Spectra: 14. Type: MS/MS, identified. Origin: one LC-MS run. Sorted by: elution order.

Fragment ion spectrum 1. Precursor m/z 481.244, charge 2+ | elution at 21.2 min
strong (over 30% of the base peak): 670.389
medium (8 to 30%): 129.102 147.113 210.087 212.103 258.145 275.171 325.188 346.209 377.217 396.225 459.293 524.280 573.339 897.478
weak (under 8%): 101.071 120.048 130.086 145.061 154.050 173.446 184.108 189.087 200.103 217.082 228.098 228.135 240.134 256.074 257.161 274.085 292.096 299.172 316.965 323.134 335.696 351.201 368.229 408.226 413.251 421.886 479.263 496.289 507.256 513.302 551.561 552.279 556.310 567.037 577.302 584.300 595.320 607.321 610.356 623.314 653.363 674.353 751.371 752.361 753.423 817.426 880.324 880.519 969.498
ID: GSM[Oxidation]PNLAQK (high, 99%)
Formula: C39H68N12O14S
Monoisotopic mass: 960.4699 Da
Bond coverage: 7 of 8
Protein's organism: Homo sapiens
Identified fragments: [(147.11, "y1"), (275.17, "y2"), (346.21, "y3"), (459.29, "y4"), (573.34, "y5"), (670.39, "y6"), (335.70, "y6++"), (817.43, "y7"), (145.06, "b2"), (292.10, "b3"), (129.10, "y1-H2O"), (130.09, "y1-NH3"), (257.16, "y2-H2O"), (258.15, "y2-NH3"), (556.31, "y5-NH3"), (653.36, "y6-NH3"), (753.42, "y7-CH4SO"), (228.10, "b3-CH4SO"), (274.09, "b3-H2O"), (552.28, "b6-CH4SO"), (623.31, "b7-CH4SO"), (751.37, "b8-CH4SO"), (184.11, "int(PN-CO)"), (200.10, "int(AQ)"), (212.10, "int(PN)"), (228.14, "int(NL)"), (299.17, "int(NLA)"), (325.19, "int(PNL)"), (396.23, "int(PNLA)"), (524.28, "int(PNLAQ)"), (101.07, "imm(Q)")]

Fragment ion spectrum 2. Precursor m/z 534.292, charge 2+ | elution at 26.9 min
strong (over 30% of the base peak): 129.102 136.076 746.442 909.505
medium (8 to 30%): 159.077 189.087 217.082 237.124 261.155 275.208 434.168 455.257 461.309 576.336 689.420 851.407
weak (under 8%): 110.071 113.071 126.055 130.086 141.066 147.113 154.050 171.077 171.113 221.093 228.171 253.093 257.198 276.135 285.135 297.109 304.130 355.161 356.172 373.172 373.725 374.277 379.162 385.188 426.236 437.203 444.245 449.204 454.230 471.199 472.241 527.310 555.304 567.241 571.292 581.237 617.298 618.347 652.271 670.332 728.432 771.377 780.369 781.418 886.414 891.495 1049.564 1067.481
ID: GTYGLDSVKK (high, 99%)
Formula: C47H78N12O16
Monoisotopic mass: 1066.5659 Da
Bond coverage: 8 of 9
Protein's organism: Homo sapiens
Identified fragments: [(147.11, "y1"), (275.21, "y2"), (374.28, "y3"), (461.31, "y4"), (576.34, "y5"), (689.42, "y6"), (746.44, "y7"), (373.73, "y7++"), (909.51, "y8"), (455.26, "y8++"), (159.08, "b2"), (379.16, "b4"), (129.10, "y1-H2O"), (130.09, "y1-NH3"), (257.20, "y2-H2O"), (728.43, "y7-H2O"), (891.50, "y8-H2O"), (141.07, "b2-H2O"), (304.13, "b3-H2O"), (171.11, "int(GL)"), (221.09, "int(YG)"), (228.17, "int(VK)"), (373.17, "int(GLDS)"), (449.20, "int(YGLD)"), (136.08, "imm(Y)")]
Likely interfering peptide: SEAKAFHDY (2+, m/z 534.24): b2 217.08, y2 297.11, y3 434.17, y4 581.24, y5 652.27, b7 771.38, y6 780.37, y7 851.41

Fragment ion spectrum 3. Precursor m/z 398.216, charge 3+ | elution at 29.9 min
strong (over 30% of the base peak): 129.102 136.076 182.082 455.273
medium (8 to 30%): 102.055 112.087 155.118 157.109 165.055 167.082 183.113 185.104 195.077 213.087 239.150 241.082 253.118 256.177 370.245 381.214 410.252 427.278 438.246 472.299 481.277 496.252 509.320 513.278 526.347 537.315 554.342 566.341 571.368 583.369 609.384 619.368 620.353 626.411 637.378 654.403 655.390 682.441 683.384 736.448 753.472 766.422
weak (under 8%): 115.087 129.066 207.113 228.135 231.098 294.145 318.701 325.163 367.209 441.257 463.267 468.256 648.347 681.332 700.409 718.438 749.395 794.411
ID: EEVRQGLKAY (fairly high, 90%)
Formula: C52H85N15O17
Monoisotopic mass: 1191.6248 Da
Bond coverage: 3 of 9
Protein's organism: Homo sapiens
Identified fragments: [(182.08, "y1"), (253.12, "y2"), (381.21, "y3"), (241.08, "b2-H2O"), (496.25, "b4-H2O"), (681.33, "b6-H2O"), (794.41, "b7-H2O"), (102.06, "a1"), (231.10, "a2"), (370.25, "int(GLKA)"), (441.26, "int(VRQG)"), (455.27, "int(RQGL)"), (513.28, "int(EVRQ)"), (112.09, "imm(R-NH3)"), (136.08, "imm(Y)")]

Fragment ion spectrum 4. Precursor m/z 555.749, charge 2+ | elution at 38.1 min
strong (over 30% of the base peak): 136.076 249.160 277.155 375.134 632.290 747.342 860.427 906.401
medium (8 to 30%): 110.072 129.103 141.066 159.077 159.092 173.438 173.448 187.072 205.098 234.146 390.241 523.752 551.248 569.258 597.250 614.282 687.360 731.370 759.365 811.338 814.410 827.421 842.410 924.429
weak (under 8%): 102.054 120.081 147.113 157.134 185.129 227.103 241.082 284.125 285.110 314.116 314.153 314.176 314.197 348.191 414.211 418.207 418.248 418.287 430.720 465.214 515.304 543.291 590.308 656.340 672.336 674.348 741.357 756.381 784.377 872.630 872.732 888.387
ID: GELSRESM[Oxidation]W (high, 99%)
Formula: C46H71N13O17S
Monoisotopic mass: 1109.4812 Da
Bond coverage: 6 of 8
Protein's organism: Homo sapiens
Identified fragments: [(205.10, "y1"), (811.34, "y6"), (924.43, "y7"), (187.07, "b2"), (543.29, "b5"), (672.34, "b6"), (759.37, "b7"), (906.40, "b8"), (747.34, "y6-CH4SO"), (860.43, "y7-CH4SO"), (741.36, "b7-H2O"), (888.39, "b8-H2O"), (159.08, "a2"), (731.37, "a7"), (523.75, "p-CH4SO++"), (102.05, "imm(E)"), (159.09, "imm(W)")]

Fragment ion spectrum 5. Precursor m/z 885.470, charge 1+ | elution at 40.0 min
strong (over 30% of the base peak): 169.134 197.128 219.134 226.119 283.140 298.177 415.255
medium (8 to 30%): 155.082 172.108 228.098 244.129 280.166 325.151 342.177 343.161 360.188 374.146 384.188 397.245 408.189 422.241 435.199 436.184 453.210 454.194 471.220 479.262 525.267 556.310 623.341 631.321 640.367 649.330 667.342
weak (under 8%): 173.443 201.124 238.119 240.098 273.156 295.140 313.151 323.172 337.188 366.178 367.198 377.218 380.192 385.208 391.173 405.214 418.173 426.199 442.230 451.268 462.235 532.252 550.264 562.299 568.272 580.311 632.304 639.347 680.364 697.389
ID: STGPQPVTV (high, 99%)
Formula: C38H64N10O14
Monoisotopic mass: 884.4603 Da
Bond coverage: 6 of 8
Protein's organism: Homo sapiens
Identified fragments: [(219.13, "y2"), (415.26, "y4"), (640.37, "y6"), (697.39, "y7"), (343.16, "b4"), (471.22, "b5"), (568.27, "b6"), (667.34, "b7"), (201.12, "y2-H2O"), (397.25, "y4-H2O"), (623.34, "y6-NH3"), (680.36, "y7-NH3"), (325.15, "b4-H2O"), (453.21, "b5-H2O"), (454.19, "b5-NH3"), (550.26, "b6-H2O"), (649.33, "b7-H2O"), (639.35, "a7"), (280.17, "int(PVT-H2O)"), (283.14, "int(GPQ)"), (298.18, "int(PVT)"), (323.17, "int(PQP)"), (380.19, "int(GPQP)"), (384.19, "int(TGPQ)"), (422.24, "int(PQPV)")]

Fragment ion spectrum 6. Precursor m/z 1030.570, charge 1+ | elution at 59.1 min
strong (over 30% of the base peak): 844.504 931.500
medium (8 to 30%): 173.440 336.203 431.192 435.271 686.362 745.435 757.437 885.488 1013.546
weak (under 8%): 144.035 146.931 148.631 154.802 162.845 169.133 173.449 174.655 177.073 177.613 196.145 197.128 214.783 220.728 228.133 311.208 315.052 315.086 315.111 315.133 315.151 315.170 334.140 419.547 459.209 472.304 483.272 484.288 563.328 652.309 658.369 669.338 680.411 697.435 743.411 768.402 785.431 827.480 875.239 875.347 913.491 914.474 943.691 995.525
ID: GEFPVRVQV (high, 99%)
Formula: C47H75N13O13
Monoisotopic mass: 1029.5607 Da
Bond coverage: 6 of 8
Protein's organism: Homo sapiens
Identified fragments: [(697.44, "y6"), (844.50, "y7"), (334.14, "b3"), (431.19, "b4"), (686.36, "b6"), (785.43, "b7"), (913.49, "b8"), (228.13, "y2-H2O"), (484.29, "y4-NH3"), (680.41, "y6-NH3"), (827.48, "y7-NH3"), (669.34, "b6-NH3"), (768.40, "b7-NH3"), (658.37, "a6"), (757.44, "a7"), (885.49, "a8"), (1013.55, "p-NH3")]

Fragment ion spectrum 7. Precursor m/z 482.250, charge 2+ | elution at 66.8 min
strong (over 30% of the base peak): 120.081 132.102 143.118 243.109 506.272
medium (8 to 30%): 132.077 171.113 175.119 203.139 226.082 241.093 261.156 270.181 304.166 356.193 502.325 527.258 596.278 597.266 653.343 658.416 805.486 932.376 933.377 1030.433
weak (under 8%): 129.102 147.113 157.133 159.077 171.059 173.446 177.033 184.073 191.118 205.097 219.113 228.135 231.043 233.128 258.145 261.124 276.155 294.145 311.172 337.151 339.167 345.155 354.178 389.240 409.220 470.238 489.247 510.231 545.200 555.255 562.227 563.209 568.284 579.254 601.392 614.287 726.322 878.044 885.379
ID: NQINGSFAL (high, 99%)
Formula: C42H66N12O14
Monoisotopic mass: 962.4821 Da
Bond coverage: 7 of 8
Protein's organism: Homo sapiens
Identified fragments: [(132.10, "y1"), (203.14, "y2"), (243.11, "b2"), (356.19, "b3"), (470.24, "b4"), (527.26, "b5"), (614.29, "b6"), (226.08, "b2-NH3"), (339.17, "b3-NH3"), (510.23, "b5-NH3"), (596.28, "b6-H2O"), (597.27, "b6-NH3"), (191.12, "int(FA-CO)"), (219.11, "int(FA)"), (228.14, "int(IN)"), (120.08, "imm(F)")]

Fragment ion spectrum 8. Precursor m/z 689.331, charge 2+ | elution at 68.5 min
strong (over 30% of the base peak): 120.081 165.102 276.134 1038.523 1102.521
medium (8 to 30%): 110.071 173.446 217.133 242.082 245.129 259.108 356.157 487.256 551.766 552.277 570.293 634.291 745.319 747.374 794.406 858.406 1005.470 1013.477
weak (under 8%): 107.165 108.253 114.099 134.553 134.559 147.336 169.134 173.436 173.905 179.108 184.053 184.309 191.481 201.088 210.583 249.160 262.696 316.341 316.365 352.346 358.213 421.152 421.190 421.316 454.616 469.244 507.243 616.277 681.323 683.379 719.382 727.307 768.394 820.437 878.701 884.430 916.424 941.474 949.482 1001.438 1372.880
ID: FQPFLEM[Oxidation]IHEA (high, 99%)
Formula: C64H92N14O18S
Monoisotopic mass: 1376.6435 Da
Bond coverage: 7 of 10
Protein's organism: Homo sapiens
Identified fragments: [(356.16, "y3"), (469.24, "y4"), (616.28, "y5"), (745.32, "y6"), (858.41, "y7"), (1005.47, "y8"), (1102.52, "y9"), (551.77, "y9++"), (276.13, "b2"), (201.09, "y2-H2O"), (552.28, "y5-CH4SO"), (681.32, "y6-CH4SO"), (727.31, "y6-H2O"), (794.41, "y7-CH4SO"), (941.47, "y8-CH4SO"), (1038.52, "y9-CH4SO"), (259.11, "b2-NH3"), (217.13, "int(PF-CO)"), (245.13, "int(PF)"), (358.21, "int(PFL)"), (487.26, "int(PFLE)"), (634.29, "int(PFLEM[Oxidation])"), (747.37, "int(PFLEM[Oxidation]I)"), (110.07, "imm(H)"), (120.08, "imm(F)")]

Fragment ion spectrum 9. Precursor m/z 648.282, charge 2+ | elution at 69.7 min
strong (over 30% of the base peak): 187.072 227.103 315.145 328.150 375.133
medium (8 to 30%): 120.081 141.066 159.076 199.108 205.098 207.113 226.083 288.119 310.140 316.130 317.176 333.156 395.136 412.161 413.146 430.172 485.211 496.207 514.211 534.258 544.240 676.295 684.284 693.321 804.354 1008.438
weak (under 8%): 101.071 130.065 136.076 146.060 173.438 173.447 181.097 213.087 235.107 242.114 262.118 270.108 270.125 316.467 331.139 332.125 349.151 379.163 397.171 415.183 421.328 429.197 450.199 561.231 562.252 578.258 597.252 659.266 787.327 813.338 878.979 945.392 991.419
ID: GETPETSFNQW (high, 99%)
Formula: C57H78N14O21
Monoisotopic mass: 1294.5466 Da
Bond coverage: 5 of 10
Protein's organism: Homo sapiens
Identified fragments: [(205.10, "y1"), (333.16, "y2"), (1008.44, "y8"), (187.07, "b2"), (288.12, "b3"), (514.21, "b5"), (315.15, "y2-H2O"), (316.13, "y2-NH3"), (430.17, "y3-NH3"), (991.42, "y8-NH3"), (270.11, "b3-H2O"), (496.21, "b5-H2O"), (597.25, "b6-H2O"), (684.28, "b7-H2O"), (945.39, "b9-H2O"), (159.08, "a2"), (310.14, "int(ETP-H2O)"), (328.15, "int(ETP)"), (331.14, "int(SFN-H2O)"), (349.15, "int(SFN)"), (415.18, "int(PETS)"), (429.20, "int(TPET)"), (450.20, "int(TSFN)"), (562.25, "int(PETSF)"), (676.30, "int(PETSFN)"), (101.07, "imm(Q)"), (120.08, "imm(F)")]

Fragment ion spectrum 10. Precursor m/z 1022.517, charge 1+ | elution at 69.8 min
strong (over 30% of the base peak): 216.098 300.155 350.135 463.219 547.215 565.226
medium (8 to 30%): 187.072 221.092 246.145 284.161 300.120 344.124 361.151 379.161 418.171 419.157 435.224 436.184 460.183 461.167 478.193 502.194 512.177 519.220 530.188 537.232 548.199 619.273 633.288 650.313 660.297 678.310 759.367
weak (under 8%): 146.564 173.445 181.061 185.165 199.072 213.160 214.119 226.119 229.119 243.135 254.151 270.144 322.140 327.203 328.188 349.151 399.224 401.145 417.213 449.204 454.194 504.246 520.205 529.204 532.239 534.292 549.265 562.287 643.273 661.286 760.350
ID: SQYGEIVNI (high, 99%)
Formula: C45H71N11O16
Monoisotopic mass: 1021.5080 Da
Bond coverage: 6 of 8
Protein's organism: Homo sapiens
Identified fragments: [(246.15, "y2"), (216.10, "b2"), (379.16, "b3"), (436.18, "b4"), (565.23, "b5"), (678.31, "b6"), (327.20, "y3-H2O"), (418.17, "b4-H2O"), (419.16, "b4-NH3"), (547.22, "b5-H2O"), (548.20, "b5-NH3"), (660.30, "b6-H2O"), (661.29, "b6-NH3"), (759.37, "b7-H2O"), (760.35, "b7-NH3"), (537.23, "a5"), (650.31, "a6"), (300.16, "int(GEI)"), (349.15, "int(QYG)"), (350.14, "int(YGE)"), (399.22, "int(GEIV)"), (463.22, "int(YGEI)"), (478.19, "int(QYGE)")]

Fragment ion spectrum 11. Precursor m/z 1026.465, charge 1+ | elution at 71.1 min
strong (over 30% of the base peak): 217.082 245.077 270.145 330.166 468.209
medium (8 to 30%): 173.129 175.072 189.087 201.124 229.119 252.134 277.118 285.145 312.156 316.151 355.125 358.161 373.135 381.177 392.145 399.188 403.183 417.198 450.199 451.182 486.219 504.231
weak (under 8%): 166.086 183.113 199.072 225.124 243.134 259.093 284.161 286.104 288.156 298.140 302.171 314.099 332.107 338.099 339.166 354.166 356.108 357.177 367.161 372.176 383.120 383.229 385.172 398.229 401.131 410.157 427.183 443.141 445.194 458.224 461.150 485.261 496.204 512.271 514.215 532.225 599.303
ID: SEISSIDEF (high, 99%)
Formula: C44H67N9O19
Monoisotopic mass: 1025.4553 Da
Bond coverage: 6 of 8
Protein's organism: Homo sapiens
Identified fragments: [(166.09, "y1"), (410.16, "y3"), (217.08, "b2"), (330.17, "b3"), (417.20, "b4"), (504.23, "b5"), (277.12, "y2-H2O"), (392.15, "y3-H2O"), (399.19, "b4-H2O"), (486.22, "b5-H2O"), (599.30, "b6-H2O"), (189.09, "a2"), (302.17, "a3"), (270.15, "int(ISS-H2O)"), (288.16, "int(ISS)"), (298.14, "int(SID-H2O)"), (316.15, "int(SID)"), (358.16, "int(IDE)"), (403.18, "int(SSID)"), (445.19, "int(SIDE)")]

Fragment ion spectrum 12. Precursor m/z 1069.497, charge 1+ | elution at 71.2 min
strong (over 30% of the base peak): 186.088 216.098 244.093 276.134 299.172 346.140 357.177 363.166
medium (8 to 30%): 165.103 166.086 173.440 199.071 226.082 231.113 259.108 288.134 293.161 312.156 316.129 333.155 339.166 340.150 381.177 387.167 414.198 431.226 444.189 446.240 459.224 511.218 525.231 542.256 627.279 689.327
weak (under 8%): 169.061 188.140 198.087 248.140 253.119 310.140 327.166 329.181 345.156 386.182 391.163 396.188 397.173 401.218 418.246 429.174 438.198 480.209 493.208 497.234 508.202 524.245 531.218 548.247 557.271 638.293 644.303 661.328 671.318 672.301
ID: NEIGQFQSF (high, 99%)
Formula: C48H68N12O16
Monoisotopic mass: 1068.4876 Da
Bond coverage: 7 of 8
Protein's organism: Homo sapiens
Identified fragments: [(166.09, "y1"), (253.12, "y2"), (381.18, "y3"), (244.09, "b2"), (357.18, "b3"), (414.20, "b4"), (542.26, "b5"), (689.33, "b6"), (363.17, "y3-H2O"), (511.22, "y4-NH3"), (638.29, "y5-H2O"), (396.19, "b4-H2O"), (397.17, "b4-NH3"), (524.25, "b5-H2O"), (525.23, "b5-NH3"), (671.32, "b6-H2O"), (672.30, "b6-NH3"), (216.10, "a2"), (329.18, "a3"), (661.33, "a6"), (299.17, "int(IGQ)"), (333.16, "int(GQF)"), (446.24, "int(IGQF)")]

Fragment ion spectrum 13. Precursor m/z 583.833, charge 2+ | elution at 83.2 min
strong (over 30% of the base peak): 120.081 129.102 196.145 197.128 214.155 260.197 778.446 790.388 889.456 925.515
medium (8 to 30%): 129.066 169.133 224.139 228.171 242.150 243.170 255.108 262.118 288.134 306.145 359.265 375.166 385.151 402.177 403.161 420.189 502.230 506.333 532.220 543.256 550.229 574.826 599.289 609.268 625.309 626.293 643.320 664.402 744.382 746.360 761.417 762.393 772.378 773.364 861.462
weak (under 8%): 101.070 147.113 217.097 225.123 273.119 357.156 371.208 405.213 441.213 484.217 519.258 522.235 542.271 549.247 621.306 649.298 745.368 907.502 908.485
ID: QIFNGTFVKL (high, 99%)
Formula: C56H87N13O14
Monoisotopic mass: 1165.6495 Da
Bond coverage: 6 of 9
Protein's organism: Homo sapiens
Identified fragments: [(260.20, "y2"), (359.27, "y3"), (506.33, "y4"), (664.40, "y6"), (778.45, "y7"), (925.52, "y8"), (242.15, "b2"), (243.17, "y2-NH3"), (761.42, "y7-NH3"), (907.50, "y8-H2O"), (908.49, "y8-NH3"), (224.14, "b2-H2O"), (225.12, "b2-NH3"), (371.21, "b3-H2O"), (542.27, "b5-H2O"), (543.26, "b5-NH3"), (643.32, "b6-H2O"), (790.39, "b7-H2O"), (889.46, "b8-H2O"), (101.07, "a1"), (214.16, "a2"), (574.83, "p-H2O++"), (228.17, "int(VK)"), (255.11, "int(NGT-H2O)"), (262.12, "int(FN)"), (273.12, "int(NGT)"), (288.13, "int(GTF-H2O)"), (306.15, "int(GTF)"), (405.21, "int(GTFV)"), (420.19, "int(FNGT)"), (120.08, "imm(F)")]

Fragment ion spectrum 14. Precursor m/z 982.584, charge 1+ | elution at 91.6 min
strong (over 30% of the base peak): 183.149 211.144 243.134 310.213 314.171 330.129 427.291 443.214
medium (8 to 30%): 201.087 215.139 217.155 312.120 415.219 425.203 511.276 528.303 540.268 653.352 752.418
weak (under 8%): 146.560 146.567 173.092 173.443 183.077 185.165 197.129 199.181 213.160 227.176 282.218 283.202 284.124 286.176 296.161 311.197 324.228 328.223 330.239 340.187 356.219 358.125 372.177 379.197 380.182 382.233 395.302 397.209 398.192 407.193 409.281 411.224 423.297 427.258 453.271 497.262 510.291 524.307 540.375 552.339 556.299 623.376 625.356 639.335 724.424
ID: IEAEIPLVV (high, 99%)
Formula: C46H79N9O14
Monoisotopic mass: 981.5746 Da
Bond coverage: 6 of 8
Protein's organism: Homo sapiens
Identified fragments: [(217.16, "y2"), (330.24, "y3"), (427.29, "y4"), (540.38, "y5"), (243.13, "b2"), (314.17, "b3"), (443.21, "b4"), (556.30, "b5"), (653.35, "b6"), (409.28, "y4-H2O"), (425.20, "b4-H2O"), (215.14, "a2"), (286.18, "a3"), (415.22, "a4"), (528.30, "a5"), (625.36, "a6"), (310.21, "int(PLV)"), (312.12, "int(EAE-H2O)"), (324.23, "int(IPL)"), (330.13, "int(EAE)"), (340.19, "int(EIP)"), (411.22, "int(AEIP)"), (423.30, "int(IPLV)"), (453.27, "int(EIPL)")]

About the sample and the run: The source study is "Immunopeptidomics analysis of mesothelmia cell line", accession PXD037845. Taxonomy: Homo sapiens. HLA class I immunopeptidome of a patient-derived epithelioid mesothelioma cell line, explored to find candidate tumor antigens (cancer testis antigens, endogenous retrovirus-derived and modified peptides) for vaccines. HLA-I peptides were immunoprecipitated from one cell line and fractionated into 10 pooled RP-HPLC fractions, each analysed by LC-MS/MS. Protease treatment was omitted before the peptides were measured. The peptides were measured on Orbitrap Fusion.